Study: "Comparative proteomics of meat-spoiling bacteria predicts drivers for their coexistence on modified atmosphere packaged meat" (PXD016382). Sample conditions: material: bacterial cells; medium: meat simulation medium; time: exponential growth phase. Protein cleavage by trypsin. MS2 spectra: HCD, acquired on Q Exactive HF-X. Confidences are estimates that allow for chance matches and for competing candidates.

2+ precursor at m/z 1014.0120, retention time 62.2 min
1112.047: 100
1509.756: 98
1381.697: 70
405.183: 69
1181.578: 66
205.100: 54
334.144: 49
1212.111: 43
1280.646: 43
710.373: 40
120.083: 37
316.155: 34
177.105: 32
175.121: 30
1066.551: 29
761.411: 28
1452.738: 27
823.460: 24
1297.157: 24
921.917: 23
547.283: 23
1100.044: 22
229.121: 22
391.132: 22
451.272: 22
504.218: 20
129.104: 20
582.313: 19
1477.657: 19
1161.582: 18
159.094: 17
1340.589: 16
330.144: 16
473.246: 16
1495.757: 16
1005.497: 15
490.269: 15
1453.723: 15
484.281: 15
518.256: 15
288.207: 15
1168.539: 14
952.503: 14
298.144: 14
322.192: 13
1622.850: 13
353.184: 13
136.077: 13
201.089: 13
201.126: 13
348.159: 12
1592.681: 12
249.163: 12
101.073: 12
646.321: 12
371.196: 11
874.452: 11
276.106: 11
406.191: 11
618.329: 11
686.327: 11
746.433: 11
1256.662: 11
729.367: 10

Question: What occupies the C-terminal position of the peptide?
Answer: R (arginine).

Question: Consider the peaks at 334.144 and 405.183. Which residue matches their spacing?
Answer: The spacing of 71.039 matches alanine (A), whose residue mass is 71.037.

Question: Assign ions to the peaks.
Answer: 175.121 = y1 +R; 288.207 = y2 +L; 451.272 = y3 +Y; 582.313 = y4 +M; 710.373 = y6 +GA; 823.460 = y7 +L; 952.503 = y8 +E; 1066.551 = y9 +N; 1181.578 = y10 +D; 1280.646 = y11 +V; 1381.697 = y12 +T; 1452.738 = y13 +A; 1509.756 = y14 +G; 1622.850 = y15 +L; 205.100 = b2 +GF; 334.144 = b3 +E; 405.183 = b4 +A; 729.367 = b8-H2O; 177.105 = a2; 1005.497 = parent-NH3++; 201.089 = int(EA); 201.126 = int(TV); 298.144 = int(TVD-H2O); 316.155 = int(TVD); 348.159 = int(FEA); 371.196 = int(EALG); 120.083 = Imm-F; 136.077 = Imm-Y

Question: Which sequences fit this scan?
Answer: GFEALGATVDNELGAMYLR
Match probability: 99%